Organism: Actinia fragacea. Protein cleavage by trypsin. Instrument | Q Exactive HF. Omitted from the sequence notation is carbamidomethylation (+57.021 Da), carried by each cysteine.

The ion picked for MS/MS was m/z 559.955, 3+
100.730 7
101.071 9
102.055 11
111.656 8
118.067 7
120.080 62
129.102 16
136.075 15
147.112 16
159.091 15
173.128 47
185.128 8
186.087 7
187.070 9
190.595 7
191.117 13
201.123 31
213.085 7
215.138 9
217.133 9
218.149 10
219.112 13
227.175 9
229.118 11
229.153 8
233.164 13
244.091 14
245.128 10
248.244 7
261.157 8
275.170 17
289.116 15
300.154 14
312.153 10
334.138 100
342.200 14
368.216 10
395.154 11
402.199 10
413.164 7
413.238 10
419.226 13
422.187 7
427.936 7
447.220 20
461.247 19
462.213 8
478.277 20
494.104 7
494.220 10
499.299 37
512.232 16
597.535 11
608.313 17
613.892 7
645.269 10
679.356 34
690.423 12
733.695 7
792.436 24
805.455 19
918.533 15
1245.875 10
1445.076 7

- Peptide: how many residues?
  Its length is 15 residues.

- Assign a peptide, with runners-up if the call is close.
  EAETVDQLLAFWGAK
Reliability: 99%
Not ruled out: n/a

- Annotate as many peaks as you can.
  imm Q = 101.07, a_1+ = 102.06, imm F = 120.08, y_1-H2O+ = 129.10, y_1+ = 147.11, imm W = 159.09, y_2-NH3+ = 201.12, y_2+ = 218.15, y_3+ = 275.17, b_4-H2O+ = 413.16, y_4+ = 461.25, int(AFWG) = 462.21, b_5-H2O+ = 512.23, y_5+ = 608.31, b_6+ = 645.27, y_6+ = 679.36, y_7+ = 792.44

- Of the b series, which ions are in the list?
  b6.

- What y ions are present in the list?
  y1, y2, y3, y4, y5, y6 and y7.

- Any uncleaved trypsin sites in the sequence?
  No missed cleavages.